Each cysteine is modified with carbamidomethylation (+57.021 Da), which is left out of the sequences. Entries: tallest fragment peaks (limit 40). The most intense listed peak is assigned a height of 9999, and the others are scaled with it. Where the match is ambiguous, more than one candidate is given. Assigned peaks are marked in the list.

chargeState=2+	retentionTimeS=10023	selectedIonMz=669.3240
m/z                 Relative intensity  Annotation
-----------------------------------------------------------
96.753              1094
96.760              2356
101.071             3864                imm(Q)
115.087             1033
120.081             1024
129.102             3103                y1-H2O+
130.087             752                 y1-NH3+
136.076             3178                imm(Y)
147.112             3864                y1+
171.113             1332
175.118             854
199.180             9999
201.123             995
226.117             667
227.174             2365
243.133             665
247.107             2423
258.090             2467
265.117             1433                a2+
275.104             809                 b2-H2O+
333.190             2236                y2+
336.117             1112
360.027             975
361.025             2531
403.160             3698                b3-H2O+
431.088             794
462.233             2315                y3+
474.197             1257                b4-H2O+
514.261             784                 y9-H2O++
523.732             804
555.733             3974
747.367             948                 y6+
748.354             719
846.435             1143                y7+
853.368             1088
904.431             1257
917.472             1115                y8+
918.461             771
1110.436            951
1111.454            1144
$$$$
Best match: EYQAVVDAEWK (confidence 99%)
Mods: none; Molecular formula: C61H88N14O20; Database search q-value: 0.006; Source protein: T-complex protein 1 subunit eta (TRIADDRAFT_51102, B3SBX6); Residues: 266-276

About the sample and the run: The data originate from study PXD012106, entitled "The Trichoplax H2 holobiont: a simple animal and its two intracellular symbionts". The sample analysed here came from Trichoplax sp. H2. Sample details: material: whole animals. The peptides result from digestion with trypsin. How were the spectra acquired? On Q Exactive, using HCD.